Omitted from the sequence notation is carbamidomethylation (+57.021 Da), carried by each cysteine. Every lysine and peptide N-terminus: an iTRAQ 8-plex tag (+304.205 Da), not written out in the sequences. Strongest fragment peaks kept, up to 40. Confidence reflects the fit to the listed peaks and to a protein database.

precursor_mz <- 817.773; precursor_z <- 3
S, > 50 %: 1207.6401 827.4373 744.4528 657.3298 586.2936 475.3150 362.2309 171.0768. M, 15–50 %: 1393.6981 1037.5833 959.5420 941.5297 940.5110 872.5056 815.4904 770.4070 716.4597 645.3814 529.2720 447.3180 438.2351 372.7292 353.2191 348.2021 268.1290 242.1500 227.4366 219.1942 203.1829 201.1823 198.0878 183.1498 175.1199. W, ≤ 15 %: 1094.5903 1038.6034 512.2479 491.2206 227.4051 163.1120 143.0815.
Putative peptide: GLP(ox)GVAGSVGEP(ox)GPLGIAGP(ox)P(ox)GAR - 75%; alternatively anything else - 25%
Peak labels: int P(ox)G-CO at 143.0815; int P(ox)G at 171.0768; y1 at 175.1199; int GIA at 242.1500; int P(ox)GP at 268.1290; b1 at 362.2309; int P(ox)GPLG at 438.2351; a2 at 447.3180; b2 at 475.3150; y5-NH3 at 512.2479; y5 at 529.2720; y6 at 586.2936; b4 at 645.3814; y7 at 657.3298; a5 at 716.4597; b5 at 744.4528; y8 at 770.4070; b6 at 815.4904; y9 at 827.4373; b7 at 872.5056; y10 at 940.5110; b8-H2O at 941.5297; b8 at 959.5420; y11 at 1037.5833; y12 at 1094.5903; y13 at 1207.6401; y15 at 1393.6981

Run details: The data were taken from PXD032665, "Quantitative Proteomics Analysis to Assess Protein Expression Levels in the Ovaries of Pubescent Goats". The sample under study is from Capra hircus. The sample: strain: Anhui white goat; material: ovary; itraq mix: prepubertal and pubertal ovaries. Protein cleavage by trypsin. Acquired on Q Exactive HF.